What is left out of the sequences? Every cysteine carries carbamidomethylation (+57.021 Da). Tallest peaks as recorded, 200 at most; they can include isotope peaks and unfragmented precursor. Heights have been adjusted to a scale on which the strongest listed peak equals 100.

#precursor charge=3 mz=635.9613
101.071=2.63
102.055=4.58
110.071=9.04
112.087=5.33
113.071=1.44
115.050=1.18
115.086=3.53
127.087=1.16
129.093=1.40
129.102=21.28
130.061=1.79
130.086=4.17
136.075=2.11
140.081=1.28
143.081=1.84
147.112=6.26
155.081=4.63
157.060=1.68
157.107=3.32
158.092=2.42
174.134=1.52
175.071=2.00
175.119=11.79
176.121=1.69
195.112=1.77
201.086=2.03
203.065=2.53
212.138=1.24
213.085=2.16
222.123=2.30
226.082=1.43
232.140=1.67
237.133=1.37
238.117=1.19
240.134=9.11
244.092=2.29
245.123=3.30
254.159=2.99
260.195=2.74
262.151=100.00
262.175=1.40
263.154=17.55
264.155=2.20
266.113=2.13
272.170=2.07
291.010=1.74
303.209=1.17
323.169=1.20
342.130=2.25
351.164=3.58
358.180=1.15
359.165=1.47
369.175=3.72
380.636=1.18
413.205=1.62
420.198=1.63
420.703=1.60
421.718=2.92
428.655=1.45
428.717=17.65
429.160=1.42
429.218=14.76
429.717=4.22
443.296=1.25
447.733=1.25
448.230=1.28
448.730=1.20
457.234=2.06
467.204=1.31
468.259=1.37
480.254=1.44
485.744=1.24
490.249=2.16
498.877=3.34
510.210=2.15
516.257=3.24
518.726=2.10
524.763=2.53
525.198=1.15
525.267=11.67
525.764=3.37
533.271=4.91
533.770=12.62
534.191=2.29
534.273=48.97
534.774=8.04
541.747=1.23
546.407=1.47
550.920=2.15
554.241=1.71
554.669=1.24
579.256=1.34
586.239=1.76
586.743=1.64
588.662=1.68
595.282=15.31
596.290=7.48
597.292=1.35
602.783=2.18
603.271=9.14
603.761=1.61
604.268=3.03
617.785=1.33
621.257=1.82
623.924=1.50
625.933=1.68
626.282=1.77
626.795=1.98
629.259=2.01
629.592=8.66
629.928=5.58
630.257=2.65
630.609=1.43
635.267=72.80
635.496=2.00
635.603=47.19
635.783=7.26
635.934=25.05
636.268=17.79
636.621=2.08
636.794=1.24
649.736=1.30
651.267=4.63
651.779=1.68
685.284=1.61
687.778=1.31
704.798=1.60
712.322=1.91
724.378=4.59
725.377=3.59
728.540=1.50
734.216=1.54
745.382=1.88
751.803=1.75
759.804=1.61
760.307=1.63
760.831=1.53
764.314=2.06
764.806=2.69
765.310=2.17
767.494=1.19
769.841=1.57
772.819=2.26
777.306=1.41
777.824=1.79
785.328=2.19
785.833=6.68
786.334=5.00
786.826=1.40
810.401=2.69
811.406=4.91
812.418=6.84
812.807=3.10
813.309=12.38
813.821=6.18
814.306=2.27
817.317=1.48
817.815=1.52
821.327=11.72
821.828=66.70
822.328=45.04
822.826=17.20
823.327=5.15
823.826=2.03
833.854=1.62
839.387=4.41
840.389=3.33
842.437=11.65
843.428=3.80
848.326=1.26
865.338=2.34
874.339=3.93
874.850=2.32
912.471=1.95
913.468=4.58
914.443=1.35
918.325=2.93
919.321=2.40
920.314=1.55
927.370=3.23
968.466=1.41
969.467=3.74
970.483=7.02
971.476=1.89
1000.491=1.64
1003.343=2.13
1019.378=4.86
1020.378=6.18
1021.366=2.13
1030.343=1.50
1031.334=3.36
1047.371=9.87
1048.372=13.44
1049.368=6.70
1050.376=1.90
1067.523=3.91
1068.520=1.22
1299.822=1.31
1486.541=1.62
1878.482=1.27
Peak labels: 147.11 -> y1, 260.20 -> y2, 745.38 -> y6, 842.44 -> y7, 421.72 -> y7^2, 490.25 -> y8^2, 712.32 -> y12^2, 833.85 -> y14^2, 240.13 -> b2, 369.18 -> b3, 685.28 -> b6, 927.37 -> b8, 759.80 -> b13^2, 129.10 -> y1-H2O, 130.09 -> y1-NH3, 413.21 -> y7-NH3^2, 602.78 -> y10-NH3^2, 760.83 -> y13-NH3^2, 222.12 -> b2-H2O, 351.16 -> b3-H2O, 212.14 -> a2, 101.07 -> imm. Q, 102.06 -> imm. E, 110.07 -> imm. H, 760.31 -> b13^2 isotope
Peptide: (pyro)-QKENSDQNHPDNQQLK (confidence 0.90)
Chemical formula: C77H120N26O31
Monoisotopic mass: 1904.8613 Da
Bond coverage: 10 of 15
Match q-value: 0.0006
From protein: Kinesin-like protein KIF15 (KIF15, Q9NS87)
Protein's organism: Homo sapiens

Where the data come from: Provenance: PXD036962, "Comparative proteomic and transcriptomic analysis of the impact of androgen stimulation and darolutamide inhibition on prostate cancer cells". Sampled organism(s): Homo sapiens. Conditions of this sample: strain: VCaP; material: prostate cancer cell line. Digested with trypsin. Setup: Q Exactive Plus, HCD.